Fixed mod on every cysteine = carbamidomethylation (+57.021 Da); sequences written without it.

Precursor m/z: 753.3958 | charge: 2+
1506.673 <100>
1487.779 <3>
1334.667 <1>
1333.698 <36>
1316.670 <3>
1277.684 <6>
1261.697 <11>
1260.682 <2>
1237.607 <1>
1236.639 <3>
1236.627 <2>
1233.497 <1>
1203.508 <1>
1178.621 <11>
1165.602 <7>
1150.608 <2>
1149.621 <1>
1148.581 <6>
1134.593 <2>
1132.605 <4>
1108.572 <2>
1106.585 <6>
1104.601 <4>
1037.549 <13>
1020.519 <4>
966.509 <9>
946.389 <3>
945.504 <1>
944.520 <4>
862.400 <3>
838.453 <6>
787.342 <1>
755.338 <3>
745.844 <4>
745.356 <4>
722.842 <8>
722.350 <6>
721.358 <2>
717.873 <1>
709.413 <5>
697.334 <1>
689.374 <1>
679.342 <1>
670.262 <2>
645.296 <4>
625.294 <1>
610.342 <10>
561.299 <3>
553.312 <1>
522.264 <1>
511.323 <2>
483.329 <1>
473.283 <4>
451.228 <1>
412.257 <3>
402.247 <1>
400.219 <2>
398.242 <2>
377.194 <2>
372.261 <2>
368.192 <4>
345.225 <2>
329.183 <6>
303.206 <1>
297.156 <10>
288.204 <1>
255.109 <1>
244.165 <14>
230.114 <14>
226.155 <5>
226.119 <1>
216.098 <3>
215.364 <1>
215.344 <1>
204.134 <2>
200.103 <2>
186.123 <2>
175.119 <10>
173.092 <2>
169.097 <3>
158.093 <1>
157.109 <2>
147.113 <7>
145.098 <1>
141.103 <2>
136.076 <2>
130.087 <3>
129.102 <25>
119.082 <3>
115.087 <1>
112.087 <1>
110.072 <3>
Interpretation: ATPAQAQEVHANLR (confidence 99%)
Modifications: none | Elemental formula: C63H104N22O21 | Intensity explained: 31% | Backbone bonds with an ion: 13 of 13 | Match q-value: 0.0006 | Protein: Triosephosphate isomerase, cytosolic (LOC100842850, I1HC04) | Species: Brachypodium distachyon | Neutral mass: 1504.777 Da
Labelled peaks: 110.072 [imm H], 112.087 [imm R-NH3], 145.098 [a(2)+], 157.109 [y(1)-H2O+], 158.093 [y(1)-NH3+], 173.092 [b(2)+], 175.119 [y(1)+], 288.204 [y(2)+], 297.156 [internal PAQ], 368.192 [internal PAQA], 402.247 [y(3)+], 451.228 [b(5)-H2O+], 473.283 [y(4)+], 522.264 [b(6)-H2O+], 610.342 [y(5)+], 625.294 [internal PAQAQE], 709.413 [y(6)+], 717.873 [y(13)++], 838.453 [y(7)+], 966.509 [y(8)+], 1020.519 [y(9)-NH3+], 1037.549 [y(9)+], 1148.581 [y(10)-NH3+], 1165.602 [y(10)+], 1236.639 [y(11)+], 1316.670 [y(12)-NH3+], 1333.698 [y(12)+]

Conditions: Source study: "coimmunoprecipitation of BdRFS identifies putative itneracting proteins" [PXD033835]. The biological material was derived from Brachypodium distachyon. Conditions of this sample: material: leaf; health: healthy; extract: co-immunoprecipitation eluate, in-gel trypsin digest. Proteins were cut into peptides with trypsin. Mass spectrometer used: Q Exactive HF. Charge deconvolution was applied to those fragments whose charge was readable.